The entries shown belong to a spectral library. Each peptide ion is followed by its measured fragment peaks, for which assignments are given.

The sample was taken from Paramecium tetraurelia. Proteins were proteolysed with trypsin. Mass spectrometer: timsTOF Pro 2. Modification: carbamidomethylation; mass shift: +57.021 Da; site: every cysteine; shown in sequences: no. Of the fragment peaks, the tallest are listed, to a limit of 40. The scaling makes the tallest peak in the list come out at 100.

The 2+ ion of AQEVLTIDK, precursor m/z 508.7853
72.08 21 Imm-V
74.06 5 Imm-T
84.04 6 Imm-E-H2O
84.08 4 Imm-K-NH3
86.10 50 Imm-L/I
89.07 58
97.48 5
101.07 4 Imm-Q
120.08 6
129.10 7 y1-H2O
130.09 5 y1-NH3
136.08 26
147.11 15 y1
166.05 18
183.08 47 b2-NH3
187.14 5 int(LT-CO)
200.10 74 b2
215.14 4 int(LT)
262.14 21 y2
303.67 3
312.98 44
329.14 18 b3
330.17 5 int(TID)
330.99 47
341.22 8
342.20 6 int(EVL)
375.22 17 y3
407.22 5
425.24 19
443.25 17 int(EVLT)
476.27 39 y4
524.29 6
536.27 5
538.32 7
589.35 42 y5
688.42 29 y6
799.45 11 y7-H2O
817.46 100 y7
928.49 22 y8-NH3
938.67 6
Confidence: 0.99